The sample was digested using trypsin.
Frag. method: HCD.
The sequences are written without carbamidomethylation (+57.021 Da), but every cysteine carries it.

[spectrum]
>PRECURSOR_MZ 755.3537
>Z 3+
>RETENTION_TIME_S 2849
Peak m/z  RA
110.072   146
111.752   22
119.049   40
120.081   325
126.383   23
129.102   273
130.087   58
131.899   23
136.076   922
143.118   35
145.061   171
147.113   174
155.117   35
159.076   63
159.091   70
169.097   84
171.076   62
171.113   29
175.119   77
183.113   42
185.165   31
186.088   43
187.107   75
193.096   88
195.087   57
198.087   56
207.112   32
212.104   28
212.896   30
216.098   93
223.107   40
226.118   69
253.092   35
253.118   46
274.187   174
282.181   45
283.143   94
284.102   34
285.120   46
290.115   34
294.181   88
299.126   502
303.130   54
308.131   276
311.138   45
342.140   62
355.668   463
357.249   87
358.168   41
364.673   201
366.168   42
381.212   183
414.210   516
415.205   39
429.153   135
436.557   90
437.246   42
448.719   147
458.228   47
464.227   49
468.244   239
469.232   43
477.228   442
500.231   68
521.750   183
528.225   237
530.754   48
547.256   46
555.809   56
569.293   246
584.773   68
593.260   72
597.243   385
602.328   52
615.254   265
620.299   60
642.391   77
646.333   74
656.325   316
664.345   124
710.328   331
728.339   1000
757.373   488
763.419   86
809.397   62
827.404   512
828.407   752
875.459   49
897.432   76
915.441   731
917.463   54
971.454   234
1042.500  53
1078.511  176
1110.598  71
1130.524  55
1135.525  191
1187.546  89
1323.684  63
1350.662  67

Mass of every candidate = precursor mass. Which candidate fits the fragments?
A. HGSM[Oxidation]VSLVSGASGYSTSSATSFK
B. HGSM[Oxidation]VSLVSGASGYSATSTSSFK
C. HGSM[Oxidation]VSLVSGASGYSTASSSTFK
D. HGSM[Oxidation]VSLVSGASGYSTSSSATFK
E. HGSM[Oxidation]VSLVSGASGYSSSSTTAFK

Answer: B

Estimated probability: 99%
What each peak is:
immonium H: 110.07
immonium F: 120.08
y1-H2O: 129.10
y1-NH3: 130.09
immonium Y: 136.08
int GS: 145.06
y1: 147.11
int AS: 159.08
int VS-H2O: 169.10
int VS: 187.11
b2: 195.09
int SGA-H2O: 198.09
int SGA: 216.10
y2: 294.18
b6-H2O^2+: 299.13
int SGAS: 303.13
b6^2+: 308.13
b7-H2O^2+: 355.67
b7^2+: 364.67
y3: 381.21
b8^2+: 414.21
b4: 429.15
b9-H2O^2+: 448.72
y9^2+: 458.23
b5-CH4SO: 464.23
y4: 468.24
b10-H2O^2+: 477.23
a5: 500.23
b11^2+: 521.75
b5: 528.23
y10-H2O^2+: 530.75
y5: 569.29
b13-H2O^2+: 584.77
b6-H2O: 597.24
b6: 615.25
y6: 656.33
b7-CH4SO: 664.35
b7-H2O: 710.33
b7: 728.34
y7: 757.37
b8-H2O: 809.40
b8: 827.40
y8: 828.41
y9-H2O: 897.43
y9: 915.44
b10: 971.45
b11: 1042.50
y10: 1078.51
y11: 1135.53